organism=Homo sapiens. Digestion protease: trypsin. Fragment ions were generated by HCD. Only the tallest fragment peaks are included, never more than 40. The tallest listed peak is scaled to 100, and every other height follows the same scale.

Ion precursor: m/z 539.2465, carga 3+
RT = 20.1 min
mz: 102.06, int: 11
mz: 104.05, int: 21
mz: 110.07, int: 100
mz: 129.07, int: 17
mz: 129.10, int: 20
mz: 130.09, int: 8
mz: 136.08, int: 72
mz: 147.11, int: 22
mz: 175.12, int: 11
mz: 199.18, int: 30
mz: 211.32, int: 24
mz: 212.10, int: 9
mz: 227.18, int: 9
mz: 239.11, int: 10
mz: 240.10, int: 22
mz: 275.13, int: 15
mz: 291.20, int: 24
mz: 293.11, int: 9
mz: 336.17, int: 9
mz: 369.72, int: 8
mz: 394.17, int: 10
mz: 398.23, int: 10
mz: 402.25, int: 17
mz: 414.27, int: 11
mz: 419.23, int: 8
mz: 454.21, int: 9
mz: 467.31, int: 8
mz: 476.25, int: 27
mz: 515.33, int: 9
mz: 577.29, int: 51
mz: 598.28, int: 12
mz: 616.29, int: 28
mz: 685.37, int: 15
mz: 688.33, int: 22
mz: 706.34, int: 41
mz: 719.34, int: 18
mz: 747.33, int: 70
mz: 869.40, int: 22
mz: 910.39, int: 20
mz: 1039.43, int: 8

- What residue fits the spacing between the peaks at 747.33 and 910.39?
  The distance between the peaks is 163.06, which fits the residue mass of tyrosine (Y), 163.06.

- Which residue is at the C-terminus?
  Lysine (K)

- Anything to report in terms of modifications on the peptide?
  Negative.

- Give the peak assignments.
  [(136.08, "immonium Y"), (747.33, "b7"), (577.29, "y6"), (706.34, "y7"), (616.29, "b6"), (476.25, "y5"), (688.33, "y7-H2O"), (147.11, "y1"), (869.40, "y8"), (104.05, "immonium M"), (910.39, "b8"), (129.10, "y1-H2O"), (719.34, "a7"), (598.28, "b6-H2O"), (102.06, "immonium E"), (293.11, "int. YE"), (130.09, "y1-NH3"), (419.23, "y4"), (1039.43, "b9")]

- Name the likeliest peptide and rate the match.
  {"GSRPMSMYETGSGQK": "99%"}